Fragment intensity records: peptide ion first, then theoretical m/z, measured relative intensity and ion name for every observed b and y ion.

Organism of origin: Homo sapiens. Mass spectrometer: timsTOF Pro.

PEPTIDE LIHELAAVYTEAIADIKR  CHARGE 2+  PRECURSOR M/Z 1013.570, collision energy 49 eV
[364.234, 42] (b3),[416.298, 59] (y3),[493.277, 100] (b4)
[602.362, 36] (y5),[606.361, 23] (b5),[677.398, 83] (b6)
[748.435, 52] (b7),[786.483, 24] (y7),[847.504, 11] (b8)
[915.526, 10] (y8),[1010.567, 22] (b9),[1016.573, 14] (y9)
[1179.637, 72] (y10),[1349.742, 39] (y12)

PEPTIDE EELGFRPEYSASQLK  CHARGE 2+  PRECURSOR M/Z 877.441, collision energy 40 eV
[259.092, 52] (b2),[260.197, 100] (y2),[388.255, 82] (y3)
[429.198, 36] (b4),[475.287, 25] (y4),[546.325, 42] (y5)
[633.357, 11] (y6),[732.367, 39] (b6),[796.420, 18] (y7)
[925.463, 37] (y8),[958.463, 11] (b8),[1022.515, 18] (y9)
[1494.686, 25] (b13)

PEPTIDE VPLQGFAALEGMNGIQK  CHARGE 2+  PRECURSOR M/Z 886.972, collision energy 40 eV
[275.171, 33] (y2),[310.213, 31] (b3),[438.271, 90] (b4)
[445.277, 69] (y4),[495.293, 30] (b5),[559.320, 100] (y5)
[642.361, 31] (b6),[713.398, 29] (b7),[747.382, 81] (y7)
[784.435, 80] (b8),[876.424, 33] (y8),[897.519, 30] (b9)
[989.508, 16] (y9),[1026.562, 61] (b10),[1060.546, 19] (y10)
[1083.583, 20] (b11),[1131.583, 29] (y11),[1328.667, 16] (b13)

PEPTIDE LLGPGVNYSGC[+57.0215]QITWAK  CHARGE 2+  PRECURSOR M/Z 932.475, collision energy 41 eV
[284.197, 100] (b3),[404.229, 82] (y3),[438.271, 56] (b5)
[505.277, 79] (y4),[537.340, 93] (b6),[618.361, 58] (y5)
[651.382, 64] (b7),[746.420, 33] (y6),[814.446, 51] (b8)
[901.478, 29] (b9),[906.450, 68] (y7),[963.472, 65] (y8)
[1050.504, 66] (y9),[1118.530, 12] (b11),[1213.567, 45] (y10)
[1327.610, 30] (y11),[1483.700, 23] (y13),[1637.774, 35] (y15)
[1646.800, 23] (b15)

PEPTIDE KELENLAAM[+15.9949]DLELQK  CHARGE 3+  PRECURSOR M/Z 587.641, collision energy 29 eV
[258.145, 44] (b2),[371.229, 60] (b3),[388.255, 30] (y3)
[566.271, 100] (b10^2+),[614.314, 5] (b5),[622.813, 17] (b11^2+)
[630.382, 31] (y5),[631.326, 39] (y11^2+),[687.334, 28] (b12^2+)
[695.848, 17] (y12^2+),[807.906, 51] (b14^2+),[816.911, 53] (y14^2+)

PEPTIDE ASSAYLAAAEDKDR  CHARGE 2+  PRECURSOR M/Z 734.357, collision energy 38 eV
[418.241, 34] (y3),[480.209, 11] (b5),[733.348, 22] (y6)
[735.367, 18] (b8),[804.385, 100] (y7),[875.422, 9] (y8)
[988.506, 53] (y9),[1151.569, 21] (y10),[1222.606, 21] (y11)

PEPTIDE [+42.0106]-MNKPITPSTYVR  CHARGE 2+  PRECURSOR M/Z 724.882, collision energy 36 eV
[288.101, 12] (b2),[416.196, 75] (b3),[437.251, 83] (y3)
[626.333, 27] (b5),[722.383, 100] (y6),[727.381, 25] (b6)
[823.431, 13] (y7),[824.433, 49] (b7),[1033.568, 100] (y9)
[1161.663, 30] (y10)

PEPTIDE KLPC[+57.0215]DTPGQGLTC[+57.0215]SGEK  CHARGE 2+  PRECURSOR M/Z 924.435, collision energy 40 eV
[614.297, 80] (b5),[715.344, 100] (b6),[851.393, 45] (y8)
[1133.526, 20] (y11),[1349.600, 18] (y13)

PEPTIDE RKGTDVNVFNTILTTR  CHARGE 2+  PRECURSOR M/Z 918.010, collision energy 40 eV
[377.214, 68] (y3),[443.272, 30] (b4),[490.298, 17] (y4)
[558.299, 100] (b5),[771.411, 74] (b7),[818.473, 15] (y7)
[870.479, 53] (b8),[1277.721, 62] (y11)

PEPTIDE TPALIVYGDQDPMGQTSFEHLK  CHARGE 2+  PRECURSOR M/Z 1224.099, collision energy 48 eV
[270.145, 100] (b3),[397.256, 35] (y3),[496.313, 32] (b5)
[526.298, 15] (y4),[595.381, 78] (b6),[673.367, 32] (y5)
[758.445, 51] (b7),[815.466, 34] (b8),[1058.552, 59] (b10)
[1173.579, 34] (b11),[1274.620, 46] (y11),[1389.647, 18] (y12)
[1401.672, 43] (b13),[1689.754, 76] (y15)

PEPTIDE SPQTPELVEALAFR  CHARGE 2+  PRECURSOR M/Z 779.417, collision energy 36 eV
[313.151, 42] (b3),[322.187, 38] (y2),[393.224, 38] (y3)
[414.198, 100] (b4),[506.309, 27] (y4),[511.251, 19] (b5)
[577.346, 42] (y5),[640.294, 5] (b6),[706.388, 30] (y6)
[753.378, 17] (b7),[805.457, 18] (y7),[852.446, 29] (b8)
[918.541, 35] (y8),[1047.583, 12] (y9),[1144.636, 56] (y10)
[1165.610, 24] (b11),[1245.684, 14] (y11),[1373.742, 28] (y12)